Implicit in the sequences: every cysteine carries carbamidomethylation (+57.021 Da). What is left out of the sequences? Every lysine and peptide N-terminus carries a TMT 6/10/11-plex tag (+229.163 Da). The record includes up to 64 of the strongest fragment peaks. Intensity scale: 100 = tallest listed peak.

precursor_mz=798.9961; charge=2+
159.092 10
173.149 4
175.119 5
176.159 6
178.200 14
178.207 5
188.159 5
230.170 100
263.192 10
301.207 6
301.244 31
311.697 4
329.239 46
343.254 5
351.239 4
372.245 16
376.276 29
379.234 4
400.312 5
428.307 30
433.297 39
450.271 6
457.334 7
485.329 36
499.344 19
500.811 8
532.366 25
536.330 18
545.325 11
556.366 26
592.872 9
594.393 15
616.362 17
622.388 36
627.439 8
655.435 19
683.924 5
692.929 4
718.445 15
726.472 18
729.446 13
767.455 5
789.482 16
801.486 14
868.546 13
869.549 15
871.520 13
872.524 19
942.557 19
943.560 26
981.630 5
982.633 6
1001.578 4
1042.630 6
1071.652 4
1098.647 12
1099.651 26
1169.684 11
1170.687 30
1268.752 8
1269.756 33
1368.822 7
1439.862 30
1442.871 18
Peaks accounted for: 376.276 (y1 +K) | 871.520 (y6) | 942.557 (y7 +A) | 1098.647 (y9 +GV) | 1169.684 (y10 +A) | 1268.752 (y11 +V) | 329.239 (b1 +V) | 428.307 (b2 +V) | 499.344 (b3 +A) | 556.366 (b4 +G) | 655.435 (b5 +V) | 726.472 (b6 +A) | 301.244 (a1) | 400.312 (a2) | 627.439 (a5) | 230.170 (cleaved tag)
Match: VVAGVATALGH[Oxidation]K (confidence 70%)

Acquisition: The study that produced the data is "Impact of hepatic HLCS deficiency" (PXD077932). The sample was sourced from Mus musculus. The sample: run type: fraction series; material: liver; genotype: Hlcs floxed; time: 24 h fasted; tmt mix: eGFP-injected control and iCre-injected Hlcs liver knockout; fraction: 24. Cleaved with trypsin. Instrument: Orbitrap Fusion Lumos; fragmentation: HCD.